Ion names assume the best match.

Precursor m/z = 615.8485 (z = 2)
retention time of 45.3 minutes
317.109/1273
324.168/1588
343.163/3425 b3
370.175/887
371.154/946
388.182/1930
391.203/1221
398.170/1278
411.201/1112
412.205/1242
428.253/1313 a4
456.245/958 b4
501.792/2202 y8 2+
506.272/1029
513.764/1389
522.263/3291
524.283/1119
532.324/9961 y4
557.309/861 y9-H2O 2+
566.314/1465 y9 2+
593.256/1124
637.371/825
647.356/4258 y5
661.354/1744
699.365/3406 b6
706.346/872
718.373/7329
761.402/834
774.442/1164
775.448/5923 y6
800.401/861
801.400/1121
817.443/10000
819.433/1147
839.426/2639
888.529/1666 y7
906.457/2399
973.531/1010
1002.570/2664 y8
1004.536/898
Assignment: VENIKDPLFR
Confidence: confident
Alternatives: none
Precursor mass error: +4.6 ppm; Explained intensity: 42%; From protein: Cytoplasmic dynein 1 heavy chain 1 (DYNC1H1, Q14204); Taxon: Homo sapiens; Peptide ends: one end was not made by the enzyme; Order not fixed by the main ion series: P7-R10

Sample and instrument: The origin of the sample is Homo sapiens. Recorded for this sample: material: cerebral cortex; clinical group: Alzheimer disease; extract: sarkosyl-insoluble fraction. Proteins were cut into peptides with trypsin. Measured on timsTOF Pro.